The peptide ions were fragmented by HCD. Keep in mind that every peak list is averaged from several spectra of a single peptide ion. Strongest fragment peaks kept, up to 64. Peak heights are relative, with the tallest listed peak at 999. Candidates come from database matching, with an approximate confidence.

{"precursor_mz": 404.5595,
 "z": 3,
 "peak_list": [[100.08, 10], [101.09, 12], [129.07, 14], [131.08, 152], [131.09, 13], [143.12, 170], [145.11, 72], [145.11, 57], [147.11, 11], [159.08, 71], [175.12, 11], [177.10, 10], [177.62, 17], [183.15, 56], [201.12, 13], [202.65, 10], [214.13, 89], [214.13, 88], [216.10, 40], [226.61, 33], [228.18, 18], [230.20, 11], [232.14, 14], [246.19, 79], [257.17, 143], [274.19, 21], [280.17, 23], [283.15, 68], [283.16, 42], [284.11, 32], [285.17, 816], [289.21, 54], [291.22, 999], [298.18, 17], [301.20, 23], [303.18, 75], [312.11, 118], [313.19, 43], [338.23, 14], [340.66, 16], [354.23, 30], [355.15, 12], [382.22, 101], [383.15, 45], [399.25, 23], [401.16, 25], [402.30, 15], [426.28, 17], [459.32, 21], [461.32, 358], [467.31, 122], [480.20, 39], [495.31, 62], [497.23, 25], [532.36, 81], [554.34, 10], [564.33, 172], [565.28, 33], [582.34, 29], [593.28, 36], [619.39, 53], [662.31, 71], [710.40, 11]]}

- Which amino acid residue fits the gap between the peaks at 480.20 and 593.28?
  The distance between the peaks is 113.08, which fits the residue mass of leucine or isoleucine (L/I), 113.08.

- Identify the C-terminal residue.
  Lysine (K)

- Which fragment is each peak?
  - y1, 291.22
- b2-H3PO4, 285.17
- y3, 461.32
- int. SA-CO, 131.08
- b1, 312.11
- b3-H3PO4, 382.22
- y4, 532.36
- b5-H2O, 662.31
- int. SA, 159.08
- b4-H3PO4, 495.31
- cleaved tag, 145.11
- y5, 619.39
- b2, 383.15
- int. SAG, 216.10
- b3, 480.20
- b4, 593.28
- a4, 565.28
- a1, 284.11
- b5-H3PO4, 582.34
- int. PIS-H2O, 280.17
- y1-NH3, 274.19
- int. PIS, 298.18
- int. AG, 129.07
- int. IS, 201.12
- a2, 355.15
- b7-H3PO4, 710.40
- y2++, 202.65

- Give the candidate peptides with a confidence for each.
  [iTRAQ4plex]-S[Phospho]APISAGIK[iTRAQ4plex] 0.99

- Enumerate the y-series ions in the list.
  y1, y2, y3, y4 and y5.

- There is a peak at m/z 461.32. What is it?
  You are looking at y3 at m/z 461.32, which corresponds to the last 3 residues (GIK), charge 1+.

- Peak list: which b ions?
  b1, b2, b3 and b4.